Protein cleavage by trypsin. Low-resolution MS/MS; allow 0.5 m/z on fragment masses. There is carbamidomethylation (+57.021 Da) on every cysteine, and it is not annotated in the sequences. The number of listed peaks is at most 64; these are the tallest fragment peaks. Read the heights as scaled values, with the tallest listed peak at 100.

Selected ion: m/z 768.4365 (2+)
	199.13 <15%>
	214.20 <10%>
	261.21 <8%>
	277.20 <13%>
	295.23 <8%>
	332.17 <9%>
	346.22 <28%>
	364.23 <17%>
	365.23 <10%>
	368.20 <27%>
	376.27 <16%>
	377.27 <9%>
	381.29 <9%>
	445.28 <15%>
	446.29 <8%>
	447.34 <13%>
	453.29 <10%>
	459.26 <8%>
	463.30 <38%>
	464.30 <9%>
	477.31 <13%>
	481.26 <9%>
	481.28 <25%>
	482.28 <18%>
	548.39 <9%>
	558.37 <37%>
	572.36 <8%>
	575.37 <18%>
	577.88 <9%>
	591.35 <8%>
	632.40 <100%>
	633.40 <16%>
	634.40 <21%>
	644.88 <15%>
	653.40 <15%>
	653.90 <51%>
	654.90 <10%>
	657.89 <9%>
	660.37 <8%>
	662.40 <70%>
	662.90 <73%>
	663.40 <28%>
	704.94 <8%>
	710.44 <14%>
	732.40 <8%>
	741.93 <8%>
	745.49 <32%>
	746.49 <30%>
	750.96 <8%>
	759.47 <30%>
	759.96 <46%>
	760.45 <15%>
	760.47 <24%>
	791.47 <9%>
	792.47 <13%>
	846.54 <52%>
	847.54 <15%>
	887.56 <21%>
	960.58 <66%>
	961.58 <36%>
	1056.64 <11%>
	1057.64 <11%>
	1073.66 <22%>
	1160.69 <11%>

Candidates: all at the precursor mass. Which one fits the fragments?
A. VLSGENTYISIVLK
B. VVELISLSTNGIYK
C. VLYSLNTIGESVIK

Candidate C. How many b and y ions does each candidate match? 1 for A, 3 for B and 13 for C.

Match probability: 99%
What each peak is:
b3 376.27
b4-H2O 445.28
y4 446.29
b4 463.30
b4 isotope 464.30
a5 548.39
b5-H2O 558.37
y5 575.37
y6 632.40
y6 isotope 633.40
y12²⁺ or a6 662.40
y7 745.49
p-H2O²⁺ 759.47
b7 791.47
y8 846.54
y8 isotope 847.54
b8-NH3 887.56
y9 960.58
y10-NH3 1056.64
y10 1073.66
y11 1160.69